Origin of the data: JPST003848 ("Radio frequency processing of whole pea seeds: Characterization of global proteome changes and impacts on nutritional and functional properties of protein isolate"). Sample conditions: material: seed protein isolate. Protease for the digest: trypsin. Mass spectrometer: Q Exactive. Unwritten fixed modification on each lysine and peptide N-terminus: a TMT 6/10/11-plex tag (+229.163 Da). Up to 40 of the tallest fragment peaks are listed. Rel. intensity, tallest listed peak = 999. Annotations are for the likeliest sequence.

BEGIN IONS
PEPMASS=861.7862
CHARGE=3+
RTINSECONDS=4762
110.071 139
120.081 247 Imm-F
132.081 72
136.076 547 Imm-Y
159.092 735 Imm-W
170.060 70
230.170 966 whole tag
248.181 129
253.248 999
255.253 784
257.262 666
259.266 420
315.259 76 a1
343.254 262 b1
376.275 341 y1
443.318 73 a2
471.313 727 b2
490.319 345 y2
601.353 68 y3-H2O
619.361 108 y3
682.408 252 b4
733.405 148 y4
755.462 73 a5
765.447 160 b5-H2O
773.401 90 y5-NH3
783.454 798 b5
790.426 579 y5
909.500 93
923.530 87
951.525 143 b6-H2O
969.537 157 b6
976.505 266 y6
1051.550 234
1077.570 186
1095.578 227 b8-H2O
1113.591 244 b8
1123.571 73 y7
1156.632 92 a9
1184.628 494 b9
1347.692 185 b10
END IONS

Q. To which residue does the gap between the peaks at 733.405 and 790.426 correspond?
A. gap=57.021; residue=glycine (G); residue mass=57.021

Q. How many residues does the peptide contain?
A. The peptide is 18 residues long.

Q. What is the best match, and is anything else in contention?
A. LQPNTWSGAYLFWGNENK (confident)